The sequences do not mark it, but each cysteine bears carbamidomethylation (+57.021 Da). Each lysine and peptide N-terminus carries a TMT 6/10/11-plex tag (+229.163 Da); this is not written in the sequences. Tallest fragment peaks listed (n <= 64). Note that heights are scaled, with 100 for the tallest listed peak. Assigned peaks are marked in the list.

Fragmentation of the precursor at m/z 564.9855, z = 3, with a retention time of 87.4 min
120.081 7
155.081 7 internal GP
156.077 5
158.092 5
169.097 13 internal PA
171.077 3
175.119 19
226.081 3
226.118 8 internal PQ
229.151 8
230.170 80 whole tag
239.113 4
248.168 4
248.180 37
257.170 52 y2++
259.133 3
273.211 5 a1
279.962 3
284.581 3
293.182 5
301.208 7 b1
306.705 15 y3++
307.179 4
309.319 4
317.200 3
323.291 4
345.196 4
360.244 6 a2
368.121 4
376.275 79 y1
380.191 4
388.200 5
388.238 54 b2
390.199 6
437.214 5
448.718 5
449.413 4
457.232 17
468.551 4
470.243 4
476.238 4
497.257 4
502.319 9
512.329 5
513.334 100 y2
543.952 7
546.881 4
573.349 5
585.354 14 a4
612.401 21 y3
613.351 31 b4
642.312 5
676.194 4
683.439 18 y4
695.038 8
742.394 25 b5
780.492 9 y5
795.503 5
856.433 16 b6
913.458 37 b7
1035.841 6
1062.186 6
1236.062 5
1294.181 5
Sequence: ASPQENGPAVHK
Certainty: firm
Modifications: only the fixed ones | Chemical formula: C68[13C]8H123N19[15N]2O22 | Calculated mass: 1691.9361 Da | Share of listed intensity explained: 69% | Backbone bonds with an ion: 10 of 11 | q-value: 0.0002 | Observed mass: 1691.935 Da | Stretches of unproven order: P3-Q4

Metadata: Sample organism: Homo sapiens. Recorded for this sample: material: lung tissue; clinical group: never-smoker lung adenocarcinoma without EGFR or ALK alteration; extract: tryptic peptides, high-pH reversed-phase fraction, global proteome; fraction: 9. The proteins were cleaved with trypsin. Spectra from Q Exactive, fragmentation method HCD.